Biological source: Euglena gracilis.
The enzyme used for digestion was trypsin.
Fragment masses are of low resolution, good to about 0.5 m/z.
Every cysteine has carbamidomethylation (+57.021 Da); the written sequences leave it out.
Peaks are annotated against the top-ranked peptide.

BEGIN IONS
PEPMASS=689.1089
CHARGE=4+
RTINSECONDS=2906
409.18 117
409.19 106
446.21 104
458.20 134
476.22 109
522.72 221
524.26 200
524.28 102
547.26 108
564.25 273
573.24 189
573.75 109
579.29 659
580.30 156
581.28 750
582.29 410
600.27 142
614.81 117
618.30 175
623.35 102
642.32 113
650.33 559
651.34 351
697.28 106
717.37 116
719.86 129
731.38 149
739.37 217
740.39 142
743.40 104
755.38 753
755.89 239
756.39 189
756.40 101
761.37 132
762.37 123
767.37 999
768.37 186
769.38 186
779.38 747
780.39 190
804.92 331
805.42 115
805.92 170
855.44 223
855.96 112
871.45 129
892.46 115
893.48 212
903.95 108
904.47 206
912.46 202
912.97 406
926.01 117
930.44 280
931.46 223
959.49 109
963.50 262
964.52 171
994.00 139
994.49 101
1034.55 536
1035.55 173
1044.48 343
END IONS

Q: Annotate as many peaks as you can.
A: 409.18 = y3, 579.29 = y5, 650.33 = y6, 779.38 = y7, 892.46 = y8, 963.50 = y9, 1034.55 = y10, 719.86 = y13^2+, 755.38 = y14^2+, 804.92 = y15^2+, 855.44 = y16^2+, 912.97 = y17^2+, 994.00 = y18^2+, 524.26 = b6, 581.28 = b7, 767.37 = b8, 930.44 = b9, 1044.48 = b10, 522.72 = b10^2+, 761.37 = y7-H2O, 580.30 = y5 isotope, 768.37 = b8 isotope, 780.39 = y7 isotope, 964.52 = y9 isotope, 1035.55 = y10 isotope

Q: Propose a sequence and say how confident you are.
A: GRPAAAGWYNTVAFEKAALEAGLYAR (0.99)

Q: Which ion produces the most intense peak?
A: m/z 767.37 is assigned as b8, that is, the first 8 residues (GRPAAAGW), charge 1+.